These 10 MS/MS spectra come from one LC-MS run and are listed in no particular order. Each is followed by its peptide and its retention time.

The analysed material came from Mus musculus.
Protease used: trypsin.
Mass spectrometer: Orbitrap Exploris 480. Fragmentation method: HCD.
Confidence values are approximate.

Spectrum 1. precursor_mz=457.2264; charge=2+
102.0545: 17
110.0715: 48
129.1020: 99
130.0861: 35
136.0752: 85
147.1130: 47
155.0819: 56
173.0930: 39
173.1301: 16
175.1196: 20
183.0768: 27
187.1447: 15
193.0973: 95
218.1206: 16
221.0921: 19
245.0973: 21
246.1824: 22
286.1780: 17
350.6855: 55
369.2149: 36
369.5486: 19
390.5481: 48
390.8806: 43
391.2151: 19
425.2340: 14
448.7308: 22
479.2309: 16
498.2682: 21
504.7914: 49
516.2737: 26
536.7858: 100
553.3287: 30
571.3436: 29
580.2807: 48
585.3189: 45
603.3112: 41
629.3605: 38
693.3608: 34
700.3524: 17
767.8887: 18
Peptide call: GYLTGM[Oxidation]AGK (near certain)
Explained peaks:
102.0545: 17 n/a
110.0715: 48 n/a
129.1020: 99 y_1-H2O
130.0861: 35 y_1-NH3
136.0752: 85 imm Y
147.1130: 47 y_1
155.0819: 56 n/a
173.0930: 39 n/a
173.1301: 16 n/a
175.1196: 20 n/a
183.0768: 27 n/a
187.1447: 15 n/a
193.0973: 95 a_2
218.1206: 16 n/a
221.0921: 19 b_2
245.0973: 21 n/a
246.1824: 22 n/a
286.1780: 17 n/a
350.6855: 55 n/a
369.2149: 36 n/a
369.5486: 19 n/a
390.5481: 48 n/a
390.8806: 43 n/a
391.2151: 19 n/a
425.2340: 14 n/a
448.7308: 22 n/a
479.2309: 16 y_5
498.2682: 21 n/a
504.7914: 49 n/a
516.2737: 26 n/a
536.7858: 100 n/a
553.3287: 30 n/a
571.3436: 29 n/a
580.2807: 48 y_6
585.3189: 45 n/a
603.3112: 41 n/a
629.3605: 38 y_7-CH4SO
693.3608: 34 y_7
700.3524: 17 n/a
767.8887: 18 n/a
Recorded at 35.9 min

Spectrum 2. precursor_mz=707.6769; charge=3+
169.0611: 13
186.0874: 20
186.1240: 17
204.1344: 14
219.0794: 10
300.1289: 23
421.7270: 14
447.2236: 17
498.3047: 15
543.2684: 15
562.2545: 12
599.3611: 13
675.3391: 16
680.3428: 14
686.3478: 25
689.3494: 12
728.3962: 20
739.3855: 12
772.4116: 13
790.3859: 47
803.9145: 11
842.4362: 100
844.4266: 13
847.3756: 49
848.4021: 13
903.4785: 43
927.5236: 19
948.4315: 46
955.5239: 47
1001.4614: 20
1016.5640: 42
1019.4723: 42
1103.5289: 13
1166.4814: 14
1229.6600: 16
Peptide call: VREITENLM[Oxidation]ATGDLDQDGK (near certain)
Explained peaks:
169.0611: 13 n/a
186.0874: 20 n/a
186.1240: 17 y_2-H2O
204.1344: 14 y_2
219.0794: 10 M[Oxidation]A internal
300.1289: 23 n/a
421.7270: 14 b_7 2+
447.2236: 17 y_4
498.3047: 15 b_4
543.2684: 15 b_9-NH3 2+
562.2545: 12 y_5
599.3611: 13 b_5
675.3391: 16 y_6
680.3428: 14 n/a
686.3478: 25 prec-CH4SO 3+
689.3494: 12 n/a
728.3962: 20 b_6
739.3855: 12 n/a
772.4116: 13 n/a
790.3859: 47 n/a
803.9145: 11 n/a
842.4362: 100 b_7
844.4266: 13 n/a
847.3756: 49 y_8
848.4021: 13 n/a
903.4785: 43 n/a
927.5236: 19 a_8
948.4315: 46 y_9
955.5239: 47 b_8
1001.4614: 20 y_10-H2O
1016.5640: 42 n/a
1019.4723: 42 y_10
1103.5289: 13 n/a
1166.4814: 14 y_11
1229.6600: 16 n/a
Recorded at 65.2 min

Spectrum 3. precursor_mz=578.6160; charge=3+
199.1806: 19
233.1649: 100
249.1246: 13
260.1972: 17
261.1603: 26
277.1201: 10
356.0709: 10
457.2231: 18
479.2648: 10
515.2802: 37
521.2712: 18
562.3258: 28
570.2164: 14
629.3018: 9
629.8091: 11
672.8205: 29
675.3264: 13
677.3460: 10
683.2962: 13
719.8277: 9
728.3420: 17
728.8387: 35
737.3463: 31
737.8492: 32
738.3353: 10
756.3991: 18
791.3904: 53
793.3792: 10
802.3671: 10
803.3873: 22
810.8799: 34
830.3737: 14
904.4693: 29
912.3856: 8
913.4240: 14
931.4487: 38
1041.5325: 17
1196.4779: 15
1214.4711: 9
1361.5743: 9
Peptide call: LFESSEHINDTSNLK (near certain)
Explained peaks:
199.1806: 19 n/a
233.1649: 100 a_2
249.1246: 13 FE-CO internal
260.1972: 17 y_2
261.1603: 26 b_2
277.1201: 10 FE internal
356.0709: 10 n/a
457.2231: 18 n/a
479.2648: 10 n/a
515.2802: 37 n/a
521.2712: 18 y_9 2+
562.3258: 28 y_5
570.2164: 14 n/a
629.3018: 9 y_11 2+
629.8091: 11 y_11 2+ isotope
672.8205: 29 y_12 2+
675.3264: 13 n/a
677.3460: 10 y_6
683.2962: 13 n/a
719.8277: 9 n/a
728.3420: 17 y_13-H2O 2+
728.8387: 35 y_13-NH3 2+
737.3463: 31 y_13 2+
737.8492: 32 y_13 2+ isotope
738.3353: 10 n/a
756.3991: 18 n/a
791.3904: 53 y_7
793.3792: 10 n/a
802.3671: 10 y_14-NH3 2+
803.3873: 22 n/a
810.8799: 34 y_14 2+
830.3737: 14 b_7
904.4693: 29 y_8
912.3856: 8 n/a
913.4240: 14 n/a
931.4487: 38 n/a
1041.5325: 17 y_9
1196.4779: 15 n/a
1214.4711: 9 n/a
1361.5743: 9 n/a
Recorded at 58.2 min

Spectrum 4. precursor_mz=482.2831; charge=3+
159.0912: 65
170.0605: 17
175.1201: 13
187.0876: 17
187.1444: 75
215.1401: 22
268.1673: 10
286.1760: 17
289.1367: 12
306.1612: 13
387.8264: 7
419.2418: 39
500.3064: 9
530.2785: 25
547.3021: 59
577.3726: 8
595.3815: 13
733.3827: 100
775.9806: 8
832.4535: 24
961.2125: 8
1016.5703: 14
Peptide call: TLTLALVWQLMR (near certain)
Explained peaks:
159.0912: 65 imm W
170.0605: 17 n/a
175.1201: 13 y_1
187.0876: 17 n/a
187.1444: 75 a_2
215.1401: 22 b_2
268.1673: 10 TLA-H2O internal
286.1760: 17 TLA internal
289.1367: 12 y_2-NH3
306.1612: 13 y_2
387.8264: 7 n/a
419.2418: 39 y_3
500.3064: 9 b_5
530.2785: 25 y_4-NH3
547.3021: 59 y_4
577.3726: 8 n/a
595.3815: 13 b_6-H2O
733.3827: 100 y_5
775.9806: 8 n/a
832.4535: 24 y_6
961.2125: 8 n/a
1016.5703: 14 y_8
Recorded at 125.5 min

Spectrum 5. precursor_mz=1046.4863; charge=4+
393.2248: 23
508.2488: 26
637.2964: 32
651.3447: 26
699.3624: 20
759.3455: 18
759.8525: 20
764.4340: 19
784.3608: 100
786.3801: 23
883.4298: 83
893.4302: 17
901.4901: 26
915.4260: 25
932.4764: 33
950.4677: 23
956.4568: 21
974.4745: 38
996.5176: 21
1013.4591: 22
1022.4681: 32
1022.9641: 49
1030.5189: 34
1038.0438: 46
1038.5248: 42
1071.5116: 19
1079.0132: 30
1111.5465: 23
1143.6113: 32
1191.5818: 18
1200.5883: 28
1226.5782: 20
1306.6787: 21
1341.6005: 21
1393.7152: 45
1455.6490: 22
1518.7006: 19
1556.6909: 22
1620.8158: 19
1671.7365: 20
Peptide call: EEPPHREVPESETPVDTNLIELDTNDDDIVFEDFAR (near certain)
Explained peaks:
393.2248: 23 y_3
508.2488: 26 y_4
637.2964: 32 y_5
651.3447: 26 n/a
699.3624: 20 n/a
759.3455: 18 b_13 2+
759.8525: 20 b_13 2+ isotope
764.4340: 19 n/a
784.3608: 100 y_6
786.3801: 23 n/a
883.4298: 83 y_7
893.4302: 17 n/a
901.4901: 26 n/a
915.4260: 25 n/a
932.4764: 33 n/a
950.4677: 23 n/a
956.4568: 21 b_8-H2O
974.4745: 38 b_8
996.5176: 21 y_8
1013.4591: 22 b_18-H2O 2+
1022.4681: 32 b_18 2+
1022.9641: 49 b_18 2+ isotope
1030.5189: 34 n/a
1038.0438: 46 n/a
1038.5248: 42 n/a
1071.5116: 19 b_9
1079.0132: 30 b_19 2+
1111.5465: 23 y_9
1143.6113: 32 n/a
1191.5818: 18 b_21-NH3 2+
1200.5883: 28 b_10
1226.5782: 20 y_10
1306.6787: 21 n/a
1341.6005: 21 y_11
1393.7152: 45 n/a
1455.6490: 22 y_12
1518.7006: 19 n/a
1556.6909: 22 y_13
1620.8158: 19 n/a
1671.7365: 20 y_14
Recorded at 121.5 min

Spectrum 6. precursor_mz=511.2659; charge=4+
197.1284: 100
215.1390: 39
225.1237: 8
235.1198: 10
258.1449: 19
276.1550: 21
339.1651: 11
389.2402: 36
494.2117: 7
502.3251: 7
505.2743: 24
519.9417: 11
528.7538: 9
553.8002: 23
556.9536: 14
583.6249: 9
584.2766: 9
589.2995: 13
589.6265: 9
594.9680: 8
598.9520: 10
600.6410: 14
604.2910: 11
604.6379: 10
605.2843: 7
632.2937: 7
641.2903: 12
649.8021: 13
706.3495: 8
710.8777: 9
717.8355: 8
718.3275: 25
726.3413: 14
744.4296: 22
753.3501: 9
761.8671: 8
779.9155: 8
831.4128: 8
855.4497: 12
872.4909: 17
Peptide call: EINQHNISPHQGNAILEK (near certain)
Explained peaks:
197.1284: 100 n/a
215.1390: 39 a_2
225.1237: 8 b_2-H2O
235.1198: 10 PH internal
258.1449: 19 y_2-H2O
276.1550: 21 y_2
339.1651: 11 b_3-H2O
389.2402: 36 y_3
494.2117: 7 NQHN internal
502.3251: 7 y_4
505.2743: 24 y_9 2+
519.9417: 11 y_14 3+
528.7538: 9 n/a
553.8002: 23 y_10 2+
556.9536: 14 n/a
583.6249: 9 n/a
584.2766: 9 n/a
589.2995: 13 n/a
589.6265: 9 b_16 3+
594.9680: 8 n/a
598.9520: 10 n/a
600.6410: 14 y_16 3+
604.2910: 11 b_5-H2O
604.6379: 10 n/a
605.2843: 7 n/a
632.2937: 7 n/a
641.2903: 12 b_11-NH3 2+
649.8021: 13 n/a
706.3495: 8 n/a
710.8777: 9 y_13 2+
717.8355: 8 n/a
718.3275: 25 b_6-H2O
726.3413: 14 b_13-H2O 2+
744.4296: 22 y_7
753.3501: 9 n/a
761.8671: 8 b_14-H2O 2+
779.9155: 8 n/a
831.4128: 8 b_7-H2O
855.4497: 12 y_8-NH3
872.4909: 17 y_8
Recorded at 50.2 min

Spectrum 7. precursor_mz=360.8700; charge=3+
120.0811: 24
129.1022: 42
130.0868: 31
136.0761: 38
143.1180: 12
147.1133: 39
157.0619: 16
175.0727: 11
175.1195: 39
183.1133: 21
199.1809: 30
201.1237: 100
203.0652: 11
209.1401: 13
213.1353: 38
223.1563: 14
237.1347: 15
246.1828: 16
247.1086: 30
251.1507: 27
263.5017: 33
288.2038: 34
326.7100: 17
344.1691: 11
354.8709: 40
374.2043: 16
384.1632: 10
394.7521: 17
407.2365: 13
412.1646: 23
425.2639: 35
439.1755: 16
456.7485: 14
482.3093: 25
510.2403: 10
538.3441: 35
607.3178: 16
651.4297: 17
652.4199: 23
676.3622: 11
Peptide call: EYHLLHLR (near certain)
Explained peaks:
120.0811: 24 n/a
129.1022: 42 n/a
130.0868: 31 n/a
136.0761: 38 imm Y
143.1180: 12 n/a
147.1133: 39 n/a
157.0619: 16 n/a
175.0727: 11 n/a
175.1195: 39 y_1
183.1133: 21 n/a
199.1809: 30 n/a
201.1237: 100 n/a
203.0652: 11 n/a
209.1401: 13 n/a
213.1353: 38 y_3 2+
223.1563: 14 n/a
237.1347: 15 n/a
246.1828: 16 n/a
247.1086: 30 n/a
251.1507: 27 n/a
263.5017: 33 y_6 3+
288.2038: 34 y_2
326.7100: 17 n/a
344.1691: 11 n/a
354.8709: 40 prec-H2O 3+
374.2043: 16 n/a
384.1632: 10 n/a
394.7521: 17 y_6 2+
407.2365: 13 n/a
412.1646: 23 b_3-H2O
425.2639: 35 y_3
439.1755: 16 n/a
456.7485: 14 n/a
482.3093: 25 n/a
510.2403: 10 n/a
538.3441: 35 y_4
607.3178: 16 n/a
651.4297: 17 y_5
652.4199: 23 n/a
676.3622: 11 n/a
Recorded at 59.0 min

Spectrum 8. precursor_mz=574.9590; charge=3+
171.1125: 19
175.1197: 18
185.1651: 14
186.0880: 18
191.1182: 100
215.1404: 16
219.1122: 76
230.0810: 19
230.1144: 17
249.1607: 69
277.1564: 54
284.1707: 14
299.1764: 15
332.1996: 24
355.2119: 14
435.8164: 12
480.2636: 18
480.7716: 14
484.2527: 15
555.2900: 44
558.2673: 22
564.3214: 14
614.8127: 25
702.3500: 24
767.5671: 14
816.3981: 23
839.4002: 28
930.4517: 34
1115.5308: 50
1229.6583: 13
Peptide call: AFLYLGQNNFAEAHK (near certain)
Explained peaks:
171.1125: 19 LG internal
175.1197: 18 n/a
185.1651: 14 n/a
186.0880: 18 GQ internal
191.1182: 100 a_2
215.1404: 16 n/a
219.1122: 76 b_2
230.0810: 19 n/a
230.1144: 17 n/a
249.1607: 69 LY-CO internal
277.1564: 54 LY internal
284.1707: 14 y_2
299.1764: 15 n/a
332.1996: 24 b_3
355.2119: 14 y_3
435.8164: 12 n/a
480.2636: 18 n/a
480.7716: 14 n/a
484.2527: 15 y_4
555.2900: 44 y_5
558.2673: 22 y_10 2+
564.3214: 14 n/a
614.8127: 25 y_11 2+
702.3500: 24 y_6
767.5671: 14 n/a
816.3981: 23 y_7
839.4002: 28 n/a
930.4517: 34 y_8
1115.5308: 50 y_10
1229.6583: 13 n/a
Recorded at 88.7 min

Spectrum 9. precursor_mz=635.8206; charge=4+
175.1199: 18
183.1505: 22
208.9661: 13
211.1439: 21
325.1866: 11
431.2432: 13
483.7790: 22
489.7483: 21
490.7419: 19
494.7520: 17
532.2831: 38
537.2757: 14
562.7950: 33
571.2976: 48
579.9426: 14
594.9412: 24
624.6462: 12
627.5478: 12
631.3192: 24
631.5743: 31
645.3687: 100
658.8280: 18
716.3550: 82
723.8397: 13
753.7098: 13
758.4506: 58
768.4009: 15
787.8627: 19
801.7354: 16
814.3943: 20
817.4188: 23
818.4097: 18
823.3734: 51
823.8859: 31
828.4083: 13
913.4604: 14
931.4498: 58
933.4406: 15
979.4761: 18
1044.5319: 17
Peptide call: HKENLQHTQAEEEAHLLTQQR (near certain)
Explained peaks:
175.1199: 18 y_1
183.1505: 22 n/a
208.9661: 13 n/a
211.1439: 21 n/a
325.1866: 11 n/a
431.2432: 13 y_3
483.7790: 22 y_8 2+
489.7483: 21 n/a
490.7419: 19 n/a
494.7520: 17 b_8 2+
532.2831: 38 y_4
537.2757: 14 n/a
562.7950: 33 n/a
571.2976: 48 n/a
579.9426: 14 n/a
594.9412: 24 b_15 3+
624.6462: 12 n/a
627.5478: 12 n/a
631.3192: 24 prec-H2O 4+
631.5743: 31 prec-NH3 4+
645.3687: 100 y_5
658.8280: 18 b_11 2+
716.3550: 82 n/a
723.8397: 13 n/a
753.7098: 13 n/a
758.4506: 58 y_6
768.4009: 15 n/a
787.8627: 19 b_13 2+
801.7354: 16 y_20 3+
814.3943: 20 n/a
817.4188: 23 n/a
818.4097: 18 y_14-H2O 2+
823.3734: 51 b_14 2+
823.8859: 31 n/a
828.4083: 13 n/a
913.4604: 14 n/a
931.4498: 58 n/a
933.4406: 15 n/a
979.4761: 18 n/a
1044.5319: 17 n/a
Recorded at 52.2 min

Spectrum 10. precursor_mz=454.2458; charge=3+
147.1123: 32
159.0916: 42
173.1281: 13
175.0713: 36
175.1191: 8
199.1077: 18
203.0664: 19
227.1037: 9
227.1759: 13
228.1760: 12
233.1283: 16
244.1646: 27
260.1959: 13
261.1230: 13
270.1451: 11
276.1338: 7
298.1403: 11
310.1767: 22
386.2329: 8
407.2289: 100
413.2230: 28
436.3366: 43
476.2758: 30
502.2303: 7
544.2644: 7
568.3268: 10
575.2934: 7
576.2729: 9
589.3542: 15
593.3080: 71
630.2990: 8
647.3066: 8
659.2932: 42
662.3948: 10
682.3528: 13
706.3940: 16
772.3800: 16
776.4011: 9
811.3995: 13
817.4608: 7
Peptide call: RQQMDLISELK (near certain)
Explained peaks:
147.1123: 32 y_1
159.0916: 42 n/a
173.1281: 13 n/a
175.0713: 36 n/a
175.1191: 8 n/a
199.1077: 18 n/a
203.0664: 19 n/a
227.1037: 9 n/a
227.1759: 13 n/a
228.1760: 12 n/a
233.1283: 16 n/a
244.1646: 27 n/a
260.1959: 13 y_2
261.1230: 13 n/a
270.1451: 11 n/a
276.1338: 7 n/a
298.1403: 11 n/a
310.1767: 22 n/a
386.2329: 8 n/a
407.2289: 100 n/a
413.2230: 28 b_3
436.3366: 43 n/a
476.2758: 30 y_4
502.2303: 7 n/a
544.2644: 7 b_4
568.3268: 10 n/a
575.2934: 7 n/a
576.2729: 9 n/a
589.3542: 15 y_5
593.3080: 71 n/a
630.2990: 8 n/a
647.3066: 8 n/a
659.2932: 42 b_5
662.3948: 10 n/a
682.3528: 13 n/a
706.3940: 16 n/a
772.3800: 16 b_6
776.4011: 9 n/a
811.3995: 13 n/a
817.4608: 7 y_7
Recorded at 78.5 min